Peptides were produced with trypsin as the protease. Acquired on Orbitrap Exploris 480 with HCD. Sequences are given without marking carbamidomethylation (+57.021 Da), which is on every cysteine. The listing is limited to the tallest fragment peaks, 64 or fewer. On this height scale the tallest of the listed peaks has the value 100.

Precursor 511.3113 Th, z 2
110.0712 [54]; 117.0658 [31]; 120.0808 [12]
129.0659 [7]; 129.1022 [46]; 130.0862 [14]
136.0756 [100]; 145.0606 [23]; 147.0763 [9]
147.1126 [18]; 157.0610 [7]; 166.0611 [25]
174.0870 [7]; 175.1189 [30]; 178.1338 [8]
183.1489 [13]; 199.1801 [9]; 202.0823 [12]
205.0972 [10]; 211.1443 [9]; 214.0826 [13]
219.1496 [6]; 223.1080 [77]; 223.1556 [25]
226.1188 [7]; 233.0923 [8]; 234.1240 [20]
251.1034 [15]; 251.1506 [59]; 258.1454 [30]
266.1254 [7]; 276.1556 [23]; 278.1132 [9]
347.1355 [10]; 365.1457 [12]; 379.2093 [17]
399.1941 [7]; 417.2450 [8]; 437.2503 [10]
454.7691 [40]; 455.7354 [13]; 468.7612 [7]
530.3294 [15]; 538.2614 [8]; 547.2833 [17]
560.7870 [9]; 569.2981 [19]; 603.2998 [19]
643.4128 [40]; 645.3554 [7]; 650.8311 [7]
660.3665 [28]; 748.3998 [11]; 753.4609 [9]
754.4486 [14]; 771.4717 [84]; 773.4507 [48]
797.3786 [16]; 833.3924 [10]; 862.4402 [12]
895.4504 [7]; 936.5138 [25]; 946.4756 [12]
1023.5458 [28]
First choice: LHQLIIER (near certain, 99%)
Matched intensity: 30%
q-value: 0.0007
Measured neutral mass: 1020.608 Da
Residues whose order the peaks leave open: I6-E7
Ions assigned:
110.0712 [54] immonium H; 117.0658 [31] ?; 120.0808 [12] ?
129.0659 [7] ?; 129.1022 [46] ?; 130.0862 [14] ?
136.0756 [100] ?; 145.0606 [23] ?; 147.0763 [9] ?
147.1126 [18] ?; 157.0610 [7] ?; 166.0611 [25] ?
174.0870 [7] ?; 175.1189 [30] y1; 178.1338 [8] ?
183.1489 [13] ?; 199.1801 [9] ?; 202.0823 [12] ?
205.0972 [10] ?; 211.1443 [9] ?; 214.0826 [13] ?
219.1496 [6] ?; 223.1080 [77] ?; 223.1556 [25] a2
226.1188 [7] ?; 233.0923 [8] ?; 234.1240 [20] ?
251.1034 [15] ?; 251.1506 [59] b2; 258.1454 [30] ?
266.1254 [7] ?; 276.1556 [23] ?; 278.1132 [9] ?
347.1355 [10] ?; 365.1457 [12] ?; 379.2093 [17] b3
399.1941 [7] ?; 417.2450 [8] y3; 437.2503 [10] ?
454.7691 [40] y7(2+); 455.7354 [13] ?; 468.7612 [7] ?
530.3294 [15] y4; 538.2614 [8] ?; 547.2833 [17] ?
560.7870 [9] ?; 569.2981 [19] ?; 603.2998 [19] ?
643.4128 [40] y5; 645.3554 [7] ?; 650.8311 [7] ?
660.3665 [28] ?; 748.3998 [11] ?; 753.4609 [9] y6-H2O
754.4486 [14] y6-NH3; 771.4717 [84] y6; 773.4507 [48] ?
797.3786 [16] ?; 833.3924 [10] ?; 862.4402 [12] ?
895.4504 [7] ?; 936.5138 [25] ?; 946.4756 [12] ?
1023.5458 [28] ?
Further peaks fit a co-eluting peptide: GSSYNSYLIRDEK [z=3] - 145.0606 is b2; 147.1126 is y1; 276.1556 is y2; 547.2833 is y4; 660.3665 is y5; 773.4507 is y6; 936.5138 is y7; 1023.5458 is y8